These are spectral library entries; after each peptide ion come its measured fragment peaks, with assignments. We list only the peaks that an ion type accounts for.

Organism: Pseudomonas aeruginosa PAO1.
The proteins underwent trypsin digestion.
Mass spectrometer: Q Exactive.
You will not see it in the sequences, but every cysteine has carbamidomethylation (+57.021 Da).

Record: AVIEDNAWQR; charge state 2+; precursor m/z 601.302
86.097 (100)(Imm-L/I) 143.118 (79)(a2) 159.091 (5)(Imm-W) 171.113 (49)(b2) 175.119 (21)(y1) 215.139 (20)(internal IE-CO)
243.134 (19)(internal IE) 284.197 (12)(b3) 303.177 (11)(y2) 358.161 (5)(internal IED) 489.257 (20)(y3) 516.250 (4)(y8 2+)
560.294 (15)(y4) 674.337 (32)(y5) 789.364 (63)(y6) 900.395 (6)(y7-H2O) 901.379 (7)(y7-NH3) 918.406 (79)(y7)
1031.490 (53)(y8)
Assignment confidence: secure, 99%

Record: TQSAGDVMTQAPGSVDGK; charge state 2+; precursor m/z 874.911
204.134 (8)(y2) 212.103 (3)(b2-H2O) 230.114 (41)(b2) 299.136 (9)(b3-H2O) 317.145 (9)(b3) 319.162 (12)(y3)
331.124 (6)(internal SAGD) 370.171 (6)(b4-H2O) 418.229 (6)(y4) 456.207 (10)(internal PGSVD) 505.260 (3)(y5) 513.228 (2)(internal PGSVDG)
542.220 (3)(b6-H2O) 543.207 (5)(b6-NH3) 560.228 (3)(b6) 659.337 (100)(y7) 730.374 (30)(y8) 772.327 (3)(b8-H2O)
790.341 (6)(b8) 841.405 (6)(y9-NH3) 858.425 (8)(y9) 959.480 (30)(y10) 1072.482 (7)(b11-H2O) 1090.518 (36)(y11)
1189.592 (13)(y12) 1304.625 (6)(y13) 1361.641 (19)(y14) 1432.690 (10)(y15) 1519.706 (22)(y16)
Assignment confidence: secure, 99%